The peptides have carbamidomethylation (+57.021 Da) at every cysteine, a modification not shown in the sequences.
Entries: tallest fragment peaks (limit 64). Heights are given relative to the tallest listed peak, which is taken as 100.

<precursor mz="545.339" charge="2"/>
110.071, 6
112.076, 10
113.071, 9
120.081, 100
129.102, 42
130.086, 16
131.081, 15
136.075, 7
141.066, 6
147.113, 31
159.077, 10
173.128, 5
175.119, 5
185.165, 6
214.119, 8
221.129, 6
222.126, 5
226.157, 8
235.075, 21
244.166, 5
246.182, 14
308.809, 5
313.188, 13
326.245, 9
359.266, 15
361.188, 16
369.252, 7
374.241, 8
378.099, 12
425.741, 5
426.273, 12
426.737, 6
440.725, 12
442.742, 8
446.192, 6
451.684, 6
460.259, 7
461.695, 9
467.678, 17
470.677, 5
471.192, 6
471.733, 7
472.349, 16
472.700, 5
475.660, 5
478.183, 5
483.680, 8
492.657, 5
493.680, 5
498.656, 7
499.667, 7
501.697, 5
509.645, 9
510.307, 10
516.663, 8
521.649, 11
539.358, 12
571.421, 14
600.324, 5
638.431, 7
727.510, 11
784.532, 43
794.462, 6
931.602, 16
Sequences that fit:
- GTFGK[Formyl]VILVK 90%
PTMs: formylation on K5
Elemental formula: C52H88N12O13
Backbone bonds with an ion: 8 of 9
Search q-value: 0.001
Protein match: RAC-alpha serine/threonine-protein kinase (AKT1, P31749)
Measured neutral mass: 1088.663 Da
Order taken from the database: G1-T2
Annotation: 120.081 = F immonium; 129.102 = y1-18; 130.086 = y1-17; 131.081 = a2; 141.066 = b2-18; 147.113 = y1; 159.077 = b2; 214.119 = internal GK[Formyl]; 246.182 = y2; 313.188 = internal GK[Formyl]V; 326.245 = internal VIL; 359.266 = y3; 361.188 = internal FGK[Formyl]; 369.252 = internal K[Formyl]VI; 426.273 = internal GK[Formyl]VI; 460.259 = internal FGK[Formyl]V; 472.349 = y4; 571.421 = y5; 727.510 = y6; 784.532 = y7; 931.602 = y8

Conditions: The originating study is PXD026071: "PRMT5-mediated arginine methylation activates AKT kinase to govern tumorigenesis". Sample species: Homo sapiens. HA-AKT1 immunoprecipitated from transfected HEK293T cells, SDS-PAGE band excised, trypsin digested; EASY nLC 1200, C18 50 cm column, 180 min gradient; Orbitrap Fusion Lumos DDA with HCD; MaxQuant search. Recorded for this sample: strain: HEK293T; material: cells; genotype: HA-AKT1 overexpression; time: 48 h post transfection; extract: HA immunoprecipitation, AKT1 gel band. Protease for the digest: trypsin. The instrument in this experiment was Orbitrap Fusion Lumos; ions were fragmented by HCD.